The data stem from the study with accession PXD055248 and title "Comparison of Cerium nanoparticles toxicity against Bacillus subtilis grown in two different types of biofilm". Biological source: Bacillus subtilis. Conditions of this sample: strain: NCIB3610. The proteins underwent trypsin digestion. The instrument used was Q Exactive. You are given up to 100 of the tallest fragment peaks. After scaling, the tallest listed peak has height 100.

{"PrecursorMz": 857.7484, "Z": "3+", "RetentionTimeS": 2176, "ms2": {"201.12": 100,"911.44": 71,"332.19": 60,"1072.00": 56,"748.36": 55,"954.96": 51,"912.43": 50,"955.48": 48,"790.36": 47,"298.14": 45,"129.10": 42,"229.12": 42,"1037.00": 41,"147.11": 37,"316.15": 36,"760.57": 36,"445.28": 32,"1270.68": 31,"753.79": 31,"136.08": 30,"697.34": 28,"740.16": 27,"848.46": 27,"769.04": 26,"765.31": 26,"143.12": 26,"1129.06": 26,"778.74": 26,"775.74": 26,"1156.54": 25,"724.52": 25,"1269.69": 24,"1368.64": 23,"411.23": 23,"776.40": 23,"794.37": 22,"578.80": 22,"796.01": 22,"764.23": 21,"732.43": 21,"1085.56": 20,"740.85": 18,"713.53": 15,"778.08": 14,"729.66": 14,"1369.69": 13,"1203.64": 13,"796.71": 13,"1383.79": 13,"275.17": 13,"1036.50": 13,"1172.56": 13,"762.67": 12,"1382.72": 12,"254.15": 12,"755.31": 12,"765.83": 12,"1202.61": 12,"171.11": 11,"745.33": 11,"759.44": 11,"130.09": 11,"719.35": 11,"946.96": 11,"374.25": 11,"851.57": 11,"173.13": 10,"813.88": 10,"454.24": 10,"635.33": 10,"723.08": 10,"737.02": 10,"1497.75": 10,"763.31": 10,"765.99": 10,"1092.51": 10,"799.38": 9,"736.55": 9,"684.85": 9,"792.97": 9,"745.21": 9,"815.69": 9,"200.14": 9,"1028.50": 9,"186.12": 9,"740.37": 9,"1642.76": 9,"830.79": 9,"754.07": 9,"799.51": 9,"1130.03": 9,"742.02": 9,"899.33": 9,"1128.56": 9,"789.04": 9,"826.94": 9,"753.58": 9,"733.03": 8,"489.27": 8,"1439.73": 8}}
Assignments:
y1-H2O 129.10
y1-NH3 130.09
Imm-Y 136.08
y1 147.11
a2 201.12
b2 229.12
int PGV 254.15
b3-H2O 298.14
b3 316.15
y3 374.25
b4-H2O 411.23
y4 489.27
y12-NH3^2 740.85
y16^2 911.44
y17^2 954.96
y18^2 1036.50
y19^2 1072.00
y20^2 1128.56
y11 1368.64
Candidate: DLSLAYSPGVAEPC(+57.02)KDIHEDINK [90%]
Modified residues: carbamidomethylation on C14
Molecular formula: C111H175N29O39S
Intensity explained: 31%
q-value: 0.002
Protein's organism: Bacillus subtilis